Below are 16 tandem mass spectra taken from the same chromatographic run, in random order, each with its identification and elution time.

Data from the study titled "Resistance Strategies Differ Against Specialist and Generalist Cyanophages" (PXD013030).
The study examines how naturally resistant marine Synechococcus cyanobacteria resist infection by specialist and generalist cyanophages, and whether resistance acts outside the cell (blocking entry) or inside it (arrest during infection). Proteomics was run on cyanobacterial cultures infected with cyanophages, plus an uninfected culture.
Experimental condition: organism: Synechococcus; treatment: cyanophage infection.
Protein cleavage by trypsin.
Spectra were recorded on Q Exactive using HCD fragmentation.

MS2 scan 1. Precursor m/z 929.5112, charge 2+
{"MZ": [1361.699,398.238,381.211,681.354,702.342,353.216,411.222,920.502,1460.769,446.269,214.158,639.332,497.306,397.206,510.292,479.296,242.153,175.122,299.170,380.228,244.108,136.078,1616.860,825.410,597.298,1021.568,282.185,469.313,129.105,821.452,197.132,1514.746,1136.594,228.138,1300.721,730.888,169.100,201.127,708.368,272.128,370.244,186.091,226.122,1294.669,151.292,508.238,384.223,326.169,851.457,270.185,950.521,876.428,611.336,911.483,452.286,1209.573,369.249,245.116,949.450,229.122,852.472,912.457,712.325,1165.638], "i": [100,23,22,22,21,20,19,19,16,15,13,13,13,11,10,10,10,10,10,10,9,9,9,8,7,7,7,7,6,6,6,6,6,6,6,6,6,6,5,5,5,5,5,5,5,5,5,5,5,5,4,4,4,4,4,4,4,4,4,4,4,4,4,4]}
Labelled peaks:
y1 +R 175.122
y4 +GTI 446.269
y6 +FD 708.368
y7 +L 821.452
y9 +SL 1021.568
y10 +D 1136.594
y12 +PQ 1361.699
y12 2+ 681.354
y13 +V 1460.769
y13 2+ 730.888
y15 +GV 1616.860
b3 +QIG 299.170
b4 +V 398.238
b5 +V 497.306
b4-H2O 380.228
b4-NH3 381.211
b5-H2O 479.296
a4 370.244
a5 469.313
parent-H2O 2+ 920.502
int. GVVP 353.216
int. IGVV 369.249
Assignment: QIGVVPQDSLLFDGTIR (prob. 0.90)
Eluted at 201.0 min

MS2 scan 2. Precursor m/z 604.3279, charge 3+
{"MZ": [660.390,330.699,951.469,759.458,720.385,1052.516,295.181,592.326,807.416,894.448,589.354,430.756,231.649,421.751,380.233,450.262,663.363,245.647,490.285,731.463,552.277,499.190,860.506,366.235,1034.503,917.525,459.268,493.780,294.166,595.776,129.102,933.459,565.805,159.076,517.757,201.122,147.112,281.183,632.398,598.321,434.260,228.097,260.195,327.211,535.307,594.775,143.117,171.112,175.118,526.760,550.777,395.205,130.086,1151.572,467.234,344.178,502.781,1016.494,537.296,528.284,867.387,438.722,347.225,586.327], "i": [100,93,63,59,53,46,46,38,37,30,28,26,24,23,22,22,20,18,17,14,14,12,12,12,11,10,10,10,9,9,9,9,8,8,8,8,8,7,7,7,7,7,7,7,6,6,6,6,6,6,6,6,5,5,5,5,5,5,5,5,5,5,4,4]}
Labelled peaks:
y1 +K 147.112
y3 +TV 347.225
y4 +S 434.260
y5 +T 535.307
y6 +G 592.326
y7 +A 663.363
y8 +G 720.385
y9 +S 807.416
y10 +S 894.448
y11 +G 951.469
y12 +T 1052.516
y12 2+ 526.760
b2 +RH 294.166
b4 +PV 490.285
b4 2+ 245.647
b5 +V 589.354
b5 2+ 295.181
b6 +A 660.390
b6 2+ 330.699
b7 +V 759.458
b7 2+ 380.233
b8 +T 860.506
b8 2+ 430.756
b9 +G 917.525
b9 2+ 459.268
b10 2+ +S 502.781
y1-H2O 129.102
y1-NH3 130.086
y9-H2O 2+ 395.205
y10-H2O 2+ 438.722
y11-H2O 933.459
y11-H2O 2+ 467.234
y12-H2O 1034.503
y12-H2O 2+ 517.757
b8-H2O 2+ 421.751
b9-H2O 2+ 450.262
b10-H2O 2+ 493.780
b11-H2O 2+ 537.296
b12-H2O 2+ 565.805
a6 632.398
a7 731.463
parent-H2O 3+ 598.321
int. VA-CO 143.117
int. TG 159.076
int. VA 171.112
int. VT 201.122
Assignment: RHPVVAVTGSSGAGTSTVK (prob. 0.99)
Eluted at 67.8 min

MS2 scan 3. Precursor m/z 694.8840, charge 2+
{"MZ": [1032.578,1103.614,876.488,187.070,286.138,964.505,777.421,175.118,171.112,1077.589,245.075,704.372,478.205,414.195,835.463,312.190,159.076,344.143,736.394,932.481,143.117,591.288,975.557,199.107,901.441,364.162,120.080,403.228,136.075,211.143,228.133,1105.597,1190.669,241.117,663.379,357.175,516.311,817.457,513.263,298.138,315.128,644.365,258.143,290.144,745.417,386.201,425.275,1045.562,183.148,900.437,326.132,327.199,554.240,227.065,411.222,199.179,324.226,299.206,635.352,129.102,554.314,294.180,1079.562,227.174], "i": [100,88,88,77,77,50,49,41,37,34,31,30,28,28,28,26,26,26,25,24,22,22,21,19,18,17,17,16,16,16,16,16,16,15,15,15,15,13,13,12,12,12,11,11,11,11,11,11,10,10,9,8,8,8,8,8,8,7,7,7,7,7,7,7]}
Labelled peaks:
y1 +R 175.118
y5 635.352
y6 +T 736.394
y7 +V 835.463
y8 +E 964.505
y9 +L 1077.589
y10 +L 1190.669
y11 2+ +P 644.365
b2 +TP 199.107
b3 +L 312.190
b4 +L 425.275
b5 +E 554.314
y7-H2O 817.457
b3-H2O 294.180
a2 171.112
int. PLL 324.226
imm(F) 120.080
Assignment: TPLLEVTELFAR (prob. 0.90)
Eluted at 228.7 min

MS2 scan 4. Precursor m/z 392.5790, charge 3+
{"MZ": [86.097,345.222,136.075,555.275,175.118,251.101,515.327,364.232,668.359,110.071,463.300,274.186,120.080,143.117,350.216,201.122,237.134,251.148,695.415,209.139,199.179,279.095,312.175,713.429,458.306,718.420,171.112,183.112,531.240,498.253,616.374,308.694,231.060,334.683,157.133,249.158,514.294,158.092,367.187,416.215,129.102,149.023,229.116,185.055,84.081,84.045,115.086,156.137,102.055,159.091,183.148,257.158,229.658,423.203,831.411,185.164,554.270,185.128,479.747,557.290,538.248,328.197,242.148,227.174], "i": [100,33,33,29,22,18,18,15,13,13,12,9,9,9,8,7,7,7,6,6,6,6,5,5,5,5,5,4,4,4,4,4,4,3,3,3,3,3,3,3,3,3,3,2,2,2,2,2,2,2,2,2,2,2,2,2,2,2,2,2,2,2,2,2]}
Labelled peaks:
y1 +R 175.118
y2 +V 274.186
y3 +A 345.222
y4 +L 458.306
y4 2+ 229.658
y5 +G 515.327
y6 +T 616.374
y6 2+ 308.694
y7 +P 713.429
b2 +IL 227.174
b3 +H 364.232
b4 +V 463.300
b7 +PTG 718.420
y1-NH3 158.092
y2-NH3 257.158
y3-NH3 328.197
y7-H2O 695.415
a2 199.179
int. GL-CO 143.117
int. LA-CO 157.133
int. GL 171.112
int. LA 185.128
int. HV-CO 209.139
int. HV 237.134
int. GLA 242.148
int. LH 251.148
int. LHV 350.216
imm(L/I) 86.097
imm(H) 110.071
Assignment: ILHVPTGLAVR (prob. 0.99)
Eluted at 136.7 min

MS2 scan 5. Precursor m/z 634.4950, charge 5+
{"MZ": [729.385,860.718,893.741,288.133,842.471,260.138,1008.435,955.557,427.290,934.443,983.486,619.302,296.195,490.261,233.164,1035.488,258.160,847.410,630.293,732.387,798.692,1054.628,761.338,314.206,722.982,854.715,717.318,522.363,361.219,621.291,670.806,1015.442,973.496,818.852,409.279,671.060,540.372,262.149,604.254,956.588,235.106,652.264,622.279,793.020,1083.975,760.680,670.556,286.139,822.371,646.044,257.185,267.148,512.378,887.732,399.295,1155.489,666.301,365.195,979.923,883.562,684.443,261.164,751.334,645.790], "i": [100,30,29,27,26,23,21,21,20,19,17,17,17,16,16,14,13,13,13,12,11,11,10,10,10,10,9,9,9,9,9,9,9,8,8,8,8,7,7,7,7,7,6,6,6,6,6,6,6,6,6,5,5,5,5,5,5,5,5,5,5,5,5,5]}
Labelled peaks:
y2 +SR 262.149
y3 +V 361.219
y4 +E 490.261
y5 +E 619.302
y6 +L 732.387
y7 +D 847.410
y8 +S 934.443
y9 +T 1035.488
y11 2+ +SH 630.293
y13 2+ +FD 761.338
y14 2+ +D 818.852
y17 2+ +NAH 979.923
y18 2+ +A 1015.442
y19 2+ +H 1083.975
y19 3+ 722.982
y20 3+ +L 760.680
y21 3+ +N 798.692
y22 3+ +W 860.718
b17 3+ 666.301
b23 3+ 893.741
y11-H2O 2+ 621.291
b3-H2O 286.139
Assignment: TTTWVWNLHANAHDFDSHTSDLEEVSR (prob. 0.99)
Probably mixed in: LTVLLPQSLER (2+), giving b3 314.206, b4 427.290, b5 540.372, y6 729.385, y7 842.471, y8 955.557, y9 1054.628
Eluted at 173.1 min

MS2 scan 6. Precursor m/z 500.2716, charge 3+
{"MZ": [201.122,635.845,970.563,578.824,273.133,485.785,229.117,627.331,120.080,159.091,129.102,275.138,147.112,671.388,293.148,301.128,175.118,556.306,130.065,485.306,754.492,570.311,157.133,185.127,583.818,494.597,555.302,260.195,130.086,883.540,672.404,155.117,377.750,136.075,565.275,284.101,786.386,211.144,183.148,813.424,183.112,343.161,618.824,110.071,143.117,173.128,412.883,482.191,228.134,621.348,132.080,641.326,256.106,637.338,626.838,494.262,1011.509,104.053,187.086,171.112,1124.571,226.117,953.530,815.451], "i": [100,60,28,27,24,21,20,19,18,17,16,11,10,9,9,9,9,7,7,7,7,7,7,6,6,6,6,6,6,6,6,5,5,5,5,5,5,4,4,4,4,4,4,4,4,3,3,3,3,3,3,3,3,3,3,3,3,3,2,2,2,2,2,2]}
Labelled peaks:
y1 +K 147.112
y2 +L 260.195
y4 +PQ 485.306
y6 +LR 754.492
y6 2+ 377.750
y7 +E 883.540
y8 +S 970.563
y8 2+ 485.785
y9 2+ +W 578.824
y10 2+ +N 635.845
b2 +DL 229.117
b3 +N 343.161
y1-H2O 129.102
y1-NH3 130.086
y8-NH3 953.530
y9-NH3 2+ 570.311
y10-H2O 2+ 626.838
y10-NH3 2+ 627.331
a2 201.122
parent-H2O 3+ 494.262
parent-NH3 3+ 494.597
int. PQ 226.117
int. LN 228.134
int. NW-CO 273.133
int. NW 301.128
imm(W) 159.091
Assignment: DLNWSELRPQLK (prob. 0.99)
Eluted at 178.5 min

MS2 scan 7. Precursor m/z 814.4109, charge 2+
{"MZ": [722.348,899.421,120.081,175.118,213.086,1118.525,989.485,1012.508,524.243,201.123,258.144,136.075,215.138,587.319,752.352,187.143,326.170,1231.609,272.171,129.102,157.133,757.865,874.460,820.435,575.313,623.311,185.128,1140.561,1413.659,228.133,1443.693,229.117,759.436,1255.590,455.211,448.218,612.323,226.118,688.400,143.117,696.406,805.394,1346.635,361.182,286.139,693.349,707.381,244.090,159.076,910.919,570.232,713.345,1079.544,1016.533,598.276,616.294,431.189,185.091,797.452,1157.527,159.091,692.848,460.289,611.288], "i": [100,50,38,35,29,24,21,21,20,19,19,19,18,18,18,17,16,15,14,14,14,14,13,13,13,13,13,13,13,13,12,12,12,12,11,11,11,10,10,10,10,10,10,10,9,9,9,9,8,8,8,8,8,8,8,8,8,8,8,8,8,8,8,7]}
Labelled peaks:
y1 +R 175.118
y4 +TIA 460.289
y5 +D 575.313
y6 +I 688.400
y7 +A 759.436
y8 +D 874.460
y9 +D 989.485
y10 +E 1118.525
y11 +L 1231.609
y12 +D 1346.635
y13 +P 1443.693
y13 2+ 722.348
y14 2+ +A 757.865
b2 +IA 185.128
y13-H2O 2+ 713.345
a2 157.133
parent-H2O 2+ 805.394
int. PDL 326.170
int. PDLE 455.211
Assignment: IAPDLEDDAIDTIAR (prob. 0.99)
Eluted at 178.1 min

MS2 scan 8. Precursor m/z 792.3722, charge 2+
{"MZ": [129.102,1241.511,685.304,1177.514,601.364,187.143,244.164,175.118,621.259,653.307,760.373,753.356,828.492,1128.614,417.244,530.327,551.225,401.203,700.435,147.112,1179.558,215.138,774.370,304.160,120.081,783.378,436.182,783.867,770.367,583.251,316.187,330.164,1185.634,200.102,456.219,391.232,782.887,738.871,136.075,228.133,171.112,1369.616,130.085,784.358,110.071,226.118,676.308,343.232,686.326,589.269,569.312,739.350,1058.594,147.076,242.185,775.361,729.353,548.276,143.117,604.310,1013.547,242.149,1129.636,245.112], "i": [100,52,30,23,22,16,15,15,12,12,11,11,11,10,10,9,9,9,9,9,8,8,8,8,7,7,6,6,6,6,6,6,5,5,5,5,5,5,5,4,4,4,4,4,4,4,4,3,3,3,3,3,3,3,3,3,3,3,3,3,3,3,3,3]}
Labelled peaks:
y1 +K 147.112
y3 +C[+57.0215]E 436.182
y4 +F 583.251
y6 +GL 753.356
y10 1241.511
y10 2+ 621.259
y11 +K 1369.616
y11 2+ 685.304
b2 +TL 215.138
b3 +K 343.232
y1-H2O 129.102
y1-NH3 130.085
y10-CH4SO 1177.514
y11-CH4SO 2+ 653.307
a2 187.143
parent-CH4SO 2+ 760.373
imm(F) 120.081
Assignment: TLKPEM[+15.9949]DGLFC[+57.0215]EK (prob. 0.99)
Eluted at 117.6 min

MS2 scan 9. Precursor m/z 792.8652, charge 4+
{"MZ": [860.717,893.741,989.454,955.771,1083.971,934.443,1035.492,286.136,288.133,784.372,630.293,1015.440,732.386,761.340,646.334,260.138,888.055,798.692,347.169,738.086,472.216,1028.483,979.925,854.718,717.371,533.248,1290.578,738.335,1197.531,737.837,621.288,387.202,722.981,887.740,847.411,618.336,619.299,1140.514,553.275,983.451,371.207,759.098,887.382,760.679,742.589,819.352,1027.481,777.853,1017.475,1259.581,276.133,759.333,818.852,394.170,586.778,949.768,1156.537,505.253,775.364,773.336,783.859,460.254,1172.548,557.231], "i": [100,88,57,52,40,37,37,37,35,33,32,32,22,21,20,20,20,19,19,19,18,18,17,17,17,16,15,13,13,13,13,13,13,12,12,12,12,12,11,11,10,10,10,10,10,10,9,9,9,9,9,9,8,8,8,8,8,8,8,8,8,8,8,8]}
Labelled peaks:
y5 619.299
y6 +L 732.386
y7 +D 847.411
y8 +S 934.443
y9 +T 1035.492
y10 +H 1172.548
y10 2+ 586.778
y11 +S 1259.581
y11 2+ 630.293
y13 2+ +FD 761.340
y14 2+ +D 818.852
y15 2+ +H 887.382
y17 2+ +NA 979.925
y18 2+ +A 1015.440
y19 2+ +H 1083.971
y19 3+ 722.981
y20 2+ +L 1140.514
y20 3+ 760.679
y21 2+ +N 1197.531
y21 3+ 798.692
y22 2+ +W 1290.578
y22 3+ 860.717
y24 3+ +WV 955.771
y25 3+ +T 989.454
y9-H2O 1017.475
y11-H2O 2+ 621.288
b3-H2O 286.136
b4-H2O 472.216
int. TW-CO 260.138
int. TW 288.133
int. TWV 387.202
y14 2+ isotope 819.352
Assignment: TTTWVWNLHANAHDFDSHTSDLEEVSR (prob. 0.99)
Eluted at 173.4 min

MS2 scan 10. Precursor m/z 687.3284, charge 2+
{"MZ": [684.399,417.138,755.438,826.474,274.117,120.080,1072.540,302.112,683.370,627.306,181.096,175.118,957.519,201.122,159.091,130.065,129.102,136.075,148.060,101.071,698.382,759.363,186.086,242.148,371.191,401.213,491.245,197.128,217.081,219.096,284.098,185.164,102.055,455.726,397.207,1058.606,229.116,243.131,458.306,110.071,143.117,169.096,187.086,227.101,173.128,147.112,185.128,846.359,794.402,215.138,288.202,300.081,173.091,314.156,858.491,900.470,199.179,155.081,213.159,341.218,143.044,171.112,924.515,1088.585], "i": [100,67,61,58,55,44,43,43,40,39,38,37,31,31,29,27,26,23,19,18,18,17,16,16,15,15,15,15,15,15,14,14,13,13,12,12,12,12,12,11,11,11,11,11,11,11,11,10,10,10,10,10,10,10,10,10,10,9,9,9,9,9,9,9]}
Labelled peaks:
y1 +R 175.118
y2 +L 288.202
y4 +AV 458.306
y6 +PE 684.399
y7 +A 755.438
y8 +A 826.474
y9 +M 957.519
y10 +D 1072.540
b2 +DW 302.112
b3 +D 417.138
b2-H2O 284.098
a2 274.117
int. AV-CO 143.117
int. AP 169.096
int. AV 171.112
int. VL-CO 185.164
int. VL 213.159
int. PE 227.101
int. PEAV 397.207
imm(E) 102.055
imm(W) 159.091
Assignment: DWDMAAPEAVLR (prob. 0.99)
Eluted at 183.4 min

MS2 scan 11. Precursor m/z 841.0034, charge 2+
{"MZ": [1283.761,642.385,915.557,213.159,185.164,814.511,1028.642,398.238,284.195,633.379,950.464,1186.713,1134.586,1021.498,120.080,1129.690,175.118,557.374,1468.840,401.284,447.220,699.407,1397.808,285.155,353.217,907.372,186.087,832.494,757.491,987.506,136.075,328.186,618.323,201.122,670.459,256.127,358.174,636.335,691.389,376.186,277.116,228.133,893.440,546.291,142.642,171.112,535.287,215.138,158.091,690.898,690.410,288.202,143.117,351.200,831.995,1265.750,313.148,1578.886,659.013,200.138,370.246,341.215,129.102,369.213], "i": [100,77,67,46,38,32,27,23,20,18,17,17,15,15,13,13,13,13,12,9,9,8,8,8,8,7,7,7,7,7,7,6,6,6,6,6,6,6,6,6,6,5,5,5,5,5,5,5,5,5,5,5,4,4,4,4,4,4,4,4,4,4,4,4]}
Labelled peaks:
y1 +R 175.118
y2 +L 288.202
y3 +I 401.284
y5 +GV 557.374
y6 +I 670.459
y7 +S 757.491
y8 +G 814.511
y9 +T 915.557
y10 +I 1028.642
y11 +T 1129.690
y12 +G 1186.713
y13 +P 1283.761
y13 2+ 642.385
y14 +N 1397.808
y14 2+ 699.407
y15 +A 1468.840
b2 +IV 213.159
b3 +A 284.195
b4 +N 398.238
y1-NH3 158.091
y13-H2O 1265.750
y13-H2O 2+ 633.379
y14-NH3 2+ 690.898
b6-NH3 535.287
b7-NH3 636.335
a2 185.164
a4 370.246
parent-H2O 2+ 831.995
parent-NH3 2+ 832.494
int. VA-CO 143.117
int. VA 171.112
int. AN 186.087
int. SI 201.122
int. TI 215.138
int. PGT 256.127
int. VAN 285.155
int. PGTI 369.213
Assignment: IVANPGTITGSIGVILR (prob. 0.99)
Eluted at 205.5 min

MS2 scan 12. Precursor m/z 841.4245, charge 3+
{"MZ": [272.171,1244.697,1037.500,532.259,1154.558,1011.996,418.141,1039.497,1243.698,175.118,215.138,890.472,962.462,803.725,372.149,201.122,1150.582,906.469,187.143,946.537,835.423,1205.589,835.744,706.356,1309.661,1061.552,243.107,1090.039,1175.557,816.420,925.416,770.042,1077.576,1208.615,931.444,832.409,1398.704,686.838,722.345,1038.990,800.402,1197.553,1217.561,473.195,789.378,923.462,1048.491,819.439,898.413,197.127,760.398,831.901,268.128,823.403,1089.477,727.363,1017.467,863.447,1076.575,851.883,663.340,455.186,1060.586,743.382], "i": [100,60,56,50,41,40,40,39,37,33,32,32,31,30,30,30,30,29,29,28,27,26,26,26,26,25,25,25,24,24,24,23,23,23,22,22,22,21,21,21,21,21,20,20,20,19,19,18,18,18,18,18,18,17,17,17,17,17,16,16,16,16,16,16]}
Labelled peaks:
y6 760.398
y7 +Y 923.462
y8 +N 1037.500
y9 +L 1150.582
y14 2+ 898.413
y15 2+ +K 962.462
y16 2+ +V 1011.996
y18 2+ +GV 1090.039
y19 2+ +E 1154.558
y19 3+ 770.042
y20 3+ +T 803.725
b2 +IT 215.138
b12 2+ 686.838
b13 2+ +L 743.382
b14 2+ +N 800.402
b18 2+ 1038.990
y13-H2O 2+ 831.901
b2-H2O 197.127
a2 187.143
parent-H2O 3+ 835.423
parent-NH3 3+ 835.744
y13-H2O 2+ isotope 832.409
b18 2+ isotope 1039.497
Assignment: ITEGVVKDEYTHLNYGQEWLK (prob. 0.99)
Eluted at 167.0 min

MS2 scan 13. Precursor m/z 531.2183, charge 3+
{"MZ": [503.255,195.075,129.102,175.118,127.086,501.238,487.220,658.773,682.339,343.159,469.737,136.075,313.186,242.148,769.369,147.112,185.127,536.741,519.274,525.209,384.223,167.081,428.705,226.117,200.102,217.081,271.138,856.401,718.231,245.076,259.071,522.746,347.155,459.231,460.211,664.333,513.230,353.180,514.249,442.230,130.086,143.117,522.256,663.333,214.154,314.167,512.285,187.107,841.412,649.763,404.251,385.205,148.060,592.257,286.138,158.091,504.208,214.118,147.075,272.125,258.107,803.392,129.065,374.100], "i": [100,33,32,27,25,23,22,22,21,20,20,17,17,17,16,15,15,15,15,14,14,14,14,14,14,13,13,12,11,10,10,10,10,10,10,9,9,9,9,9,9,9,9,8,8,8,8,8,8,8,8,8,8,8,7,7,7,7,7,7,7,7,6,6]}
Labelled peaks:
y1 +K 147.112
y3 +KE 404.251
y4 +D 519.274
y5 +Y 682.339
y6 +S 769.369
y7 +S 856.401
y7 2+ 428.705
y9 2+ +TD 536.741
y11 2+ +DE 658.773
y1-H2O 129.102
y1-NH3 130.086
y5-H2O 664.333
y10-H2O 2+ 592.257
b2-NH3 259.071
b3-NH3 374.100
b6-H2O 718.231
parent-H2O 3+ 525.209
imm(Y) 136.075
Assignment: QM[+15.9949]DETDSSYDKEK (prob. 0.99)
Eluted at 52.7 min

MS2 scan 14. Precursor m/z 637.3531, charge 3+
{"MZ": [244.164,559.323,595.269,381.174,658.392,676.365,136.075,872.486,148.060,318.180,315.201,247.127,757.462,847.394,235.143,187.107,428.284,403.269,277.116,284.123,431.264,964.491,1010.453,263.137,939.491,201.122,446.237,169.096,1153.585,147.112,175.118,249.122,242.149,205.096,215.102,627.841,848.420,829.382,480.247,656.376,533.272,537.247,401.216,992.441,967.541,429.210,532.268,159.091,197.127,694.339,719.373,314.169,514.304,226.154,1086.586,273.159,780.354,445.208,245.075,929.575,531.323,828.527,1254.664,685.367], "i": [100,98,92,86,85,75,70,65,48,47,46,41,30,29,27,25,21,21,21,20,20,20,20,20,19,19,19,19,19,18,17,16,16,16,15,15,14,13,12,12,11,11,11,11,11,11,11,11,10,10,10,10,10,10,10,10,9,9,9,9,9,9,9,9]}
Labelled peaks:
y1 +K 147.112
y2 +P 244.164
y3 +A 315.201
y4 +I 428.284
y6 +VM 658.392
y7 +V 757.462
y8 +D 872.486
y10 +DV 1086.586
y12 +PA 1254.664
y12 2+ 627.841
y13 2+ +P 676.365
b2 +FG 205.096
b3 +L 318.180
b4 +I 431.264
b5 +Q 559.323
b6 +P 656.376
b9 +PAD 939.491
b11 +VD 1153.585
y2-H2O 226.154
a4 403.269
a5 531.323
int. PA 169.096
int. DV-CO 187.107
int. DV 215.102
int. IQ 242.149
int. PAD 284.123
int. VDV 314.169
int. PPAD 381.174
int. DVVM 445.208
int. PPADVD 595.269
Assignment: FGLIQPPADVDVVMIAPK (prob. 0.99)
Eluted at 215.4 min

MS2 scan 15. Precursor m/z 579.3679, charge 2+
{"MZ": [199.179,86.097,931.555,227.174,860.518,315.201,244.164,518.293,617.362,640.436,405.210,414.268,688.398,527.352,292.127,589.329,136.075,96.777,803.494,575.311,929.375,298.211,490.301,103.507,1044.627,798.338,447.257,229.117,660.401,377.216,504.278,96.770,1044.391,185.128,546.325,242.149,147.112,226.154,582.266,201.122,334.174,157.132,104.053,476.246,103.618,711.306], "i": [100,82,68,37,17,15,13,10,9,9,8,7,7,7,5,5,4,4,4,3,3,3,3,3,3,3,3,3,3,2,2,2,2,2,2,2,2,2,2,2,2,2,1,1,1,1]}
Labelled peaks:
y1 +K 147.112
y2 +P 244.164
y3 +A 315.201
y4 +V 414.268
y5 +L 527.352
y6 +I 640.436
y7 +Y 803.494
y8 +G 860.518
y9 +A 931.555
b2 +LI 227.174
b3 +A 298.211
b5 +GY 518.293
y2-H2O 226.154
a2 199.179
a5 490.301
int. IA-CO 157.132
int. IA 185.128
int. IAG 242.149
int. AGY 292.127
int. GYI 334.174
int. IAGY 405.210
int. GYIL 447.257
imm(L/I) 86.097
imm(Y) 136.075
Assignment: LIAGYILVAPK (prob. 0.99)
Eluted at 172.6 min

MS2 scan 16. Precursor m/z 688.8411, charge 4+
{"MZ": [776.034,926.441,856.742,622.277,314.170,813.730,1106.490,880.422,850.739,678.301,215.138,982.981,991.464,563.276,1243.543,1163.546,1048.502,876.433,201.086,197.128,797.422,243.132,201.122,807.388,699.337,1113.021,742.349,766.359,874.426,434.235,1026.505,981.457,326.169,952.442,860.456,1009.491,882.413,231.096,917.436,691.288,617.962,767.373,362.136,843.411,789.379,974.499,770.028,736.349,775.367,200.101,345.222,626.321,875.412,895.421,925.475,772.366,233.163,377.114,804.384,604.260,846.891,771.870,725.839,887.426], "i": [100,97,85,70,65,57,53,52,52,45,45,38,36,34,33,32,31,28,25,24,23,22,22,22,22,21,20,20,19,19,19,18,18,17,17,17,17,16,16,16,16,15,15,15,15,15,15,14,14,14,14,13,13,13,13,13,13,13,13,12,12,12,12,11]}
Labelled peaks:
y4 434.235
y5 +E 563.276
y6 +D 678.301
y8 +VV 876.433
y9 +D 991.464
y10 +D 1106.490
y11 +H 1243.543
y11 2+ 622.277
y14 2+ +SLV 771.870
y15 2+ +A 807.388
y17 2+ +HT 926.441
y17 3+ 617.962
y18 2+ +I 982.981
y19 2+ +M 1048.502
y19 3+ 699.337
y20 2+ +E 1113.021
y20 3+ 742.349
y21 2+ +T 1163.546
y21 3+ 776.034
y22 3+ +I 813.730
y23 3+ +E 856.742
y24 3+ +A 880.422
b3 +LAE 314.170
y17-H2O 2+ 917.436
int. IT-H2O 197.128
int. AE 201.086
int. SL 201.122
int. IT 215.138
int. TE 231.096
int. EI 243.132
int. TEM 362.136
y14 2+ isotope 772.366
Assignment: LAEITEMIHTASLVHDDVVDEASTR (prob. 0.99)
Eluted at 216.4 min